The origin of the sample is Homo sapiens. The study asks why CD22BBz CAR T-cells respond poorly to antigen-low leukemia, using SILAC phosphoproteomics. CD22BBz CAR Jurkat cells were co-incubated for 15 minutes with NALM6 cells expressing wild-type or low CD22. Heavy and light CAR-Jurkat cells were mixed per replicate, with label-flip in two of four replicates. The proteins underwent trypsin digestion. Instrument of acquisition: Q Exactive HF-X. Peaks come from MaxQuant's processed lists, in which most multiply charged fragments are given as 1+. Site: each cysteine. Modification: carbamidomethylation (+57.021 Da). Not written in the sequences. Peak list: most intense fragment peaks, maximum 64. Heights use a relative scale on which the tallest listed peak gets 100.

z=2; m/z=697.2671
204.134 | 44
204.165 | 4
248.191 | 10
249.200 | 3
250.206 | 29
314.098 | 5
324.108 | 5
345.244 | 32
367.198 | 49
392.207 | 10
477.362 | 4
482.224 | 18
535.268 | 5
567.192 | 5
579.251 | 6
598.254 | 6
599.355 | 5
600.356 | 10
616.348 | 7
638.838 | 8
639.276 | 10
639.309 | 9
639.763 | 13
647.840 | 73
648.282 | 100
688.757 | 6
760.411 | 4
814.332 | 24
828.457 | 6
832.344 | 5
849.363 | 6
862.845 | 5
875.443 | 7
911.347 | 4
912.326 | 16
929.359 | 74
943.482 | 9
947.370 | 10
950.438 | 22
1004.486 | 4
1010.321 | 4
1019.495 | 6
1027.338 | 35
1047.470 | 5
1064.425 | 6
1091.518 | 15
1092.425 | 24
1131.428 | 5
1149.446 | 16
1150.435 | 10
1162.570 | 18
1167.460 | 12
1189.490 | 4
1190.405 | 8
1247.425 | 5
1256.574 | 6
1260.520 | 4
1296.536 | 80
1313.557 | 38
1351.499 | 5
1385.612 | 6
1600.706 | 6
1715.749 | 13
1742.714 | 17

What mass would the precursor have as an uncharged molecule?
That works out to 1392.520 Da: (m/z − 1.00728) × 2.

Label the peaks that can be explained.
204.134 → y2
367.198 → y3
482.224 → y4
324.108 → b2
567.192 → b4
1027.338 → b8
1190.405 → b9
1247.425 → b10
598.254 → b5-98
814.332 → b7-98
929.359 → b8-98
1010.321 → b8-17
1092.425 → b9-98
1149.446 → b10-98
648.282 → precursor-98(2+)
688.757 → precursor-17(2+)

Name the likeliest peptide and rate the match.
RS(ph)NEETDDYGK
Confidence: near certain

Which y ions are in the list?
y2, y3 and y4.